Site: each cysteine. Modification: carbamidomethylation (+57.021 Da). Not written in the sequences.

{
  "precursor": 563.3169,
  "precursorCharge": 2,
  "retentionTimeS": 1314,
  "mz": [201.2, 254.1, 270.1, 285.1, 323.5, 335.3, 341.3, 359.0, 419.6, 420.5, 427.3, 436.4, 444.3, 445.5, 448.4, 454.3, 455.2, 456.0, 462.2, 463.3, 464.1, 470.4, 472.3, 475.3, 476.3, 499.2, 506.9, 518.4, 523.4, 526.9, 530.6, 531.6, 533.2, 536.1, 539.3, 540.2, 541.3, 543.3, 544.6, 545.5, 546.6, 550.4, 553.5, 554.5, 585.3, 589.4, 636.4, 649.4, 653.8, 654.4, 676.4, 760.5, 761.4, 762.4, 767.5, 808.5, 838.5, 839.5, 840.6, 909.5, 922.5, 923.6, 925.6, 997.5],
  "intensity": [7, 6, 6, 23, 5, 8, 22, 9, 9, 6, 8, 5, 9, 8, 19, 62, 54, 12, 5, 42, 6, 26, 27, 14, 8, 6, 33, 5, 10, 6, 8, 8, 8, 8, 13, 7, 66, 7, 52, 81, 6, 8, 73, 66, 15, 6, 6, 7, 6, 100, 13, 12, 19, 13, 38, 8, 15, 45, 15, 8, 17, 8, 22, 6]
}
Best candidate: LSSALIAEHGK - 0.99
Modified residues: none; Molecular formula: C49H84N14O16; Calculated mass: 1124.6190 Da; Share of listed intensity explained: 43%; Cleavages seen: 8 of 10; Measured neutral mass: 1124.619 Da
Peak identities:
- y4, 470.4
- y5 +A, 541.3
- y6 +I, 654.4
- y7 +L, 767.5
- y8 +A, 838.5
- y9 +S, 925.6
- y9²⁺, 463.3
- y10²⁺ +S, 506.9
- b2 +LS, 201.2
- b4 +SA, 359.0
- b5 +L, 472.3
- b6 +I, 585.3
- b9 +AEH, 922.5
- y5-H2O, 523.4
- y6-H2O, 636.4
- b3-H2O, 270.1
- a5, 444.3
- y3 or b4-H2O, 341.3
- b5-H2O or y9-H2O²⁺, 454.3
- b9+i, 923.6

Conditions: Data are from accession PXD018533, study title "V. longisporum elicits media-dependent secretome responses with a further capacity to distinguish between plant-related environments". The material is from Verticillium longisporum. Experimental condition: strain: Vl43; material: culture supernatant (exoproteome); medium: simulated xylem medium; time: 4 days in test medium after 4 days pre-culture. The digesting enzyme was trypsin. Which instrument and fragmentation? LTQ Orbitrap Velos and CID. MS2 resolution: low (0.5 m/z tolerance).